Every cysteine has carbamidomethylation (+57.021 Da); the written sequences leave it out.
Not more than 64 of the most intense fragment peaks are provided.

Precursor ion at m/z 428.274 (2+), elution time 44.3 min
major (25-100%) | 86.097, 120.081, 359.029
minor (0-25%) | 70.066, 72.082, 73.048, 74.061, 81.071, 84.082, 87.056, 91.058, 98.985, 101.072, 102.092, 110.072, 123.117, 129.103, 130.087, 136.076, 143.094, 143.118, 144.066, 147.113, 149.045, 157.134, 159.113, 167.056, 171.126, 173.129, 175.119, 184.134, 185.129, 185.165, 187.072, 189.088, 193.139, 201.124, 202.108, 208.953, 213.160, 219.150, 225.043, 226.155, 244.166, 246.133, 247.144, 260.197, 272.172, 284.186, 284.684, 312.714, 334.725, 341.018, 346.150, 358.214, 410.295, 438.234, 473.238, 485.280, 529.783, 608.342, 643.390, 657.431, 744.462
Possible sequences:
* IVNLIQR: 0.55
Neutral mass: 854.533 Da
Peak identities: immonium V at 72.082 | immonium L/I at 86.097 | immonium N at 87.056 | immonium Q at 101.072 | y1 at 175.119 | a2 at 185.165 | b2 at 213.160 | y5 at 643.390

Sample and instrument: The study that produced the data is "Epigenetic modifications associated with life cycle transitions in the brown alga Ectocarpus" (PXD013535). Sample source (organism): Ectocarpus siliculosus. Experimental condition: strain: Ec32; material: histones from isolated nuclei; extract: acid-extracted histones, SDS-PAGE gel band, protease digest. The protease here was trypsin. Instrument = Q Exactive HF-X; fragmentation = HCD.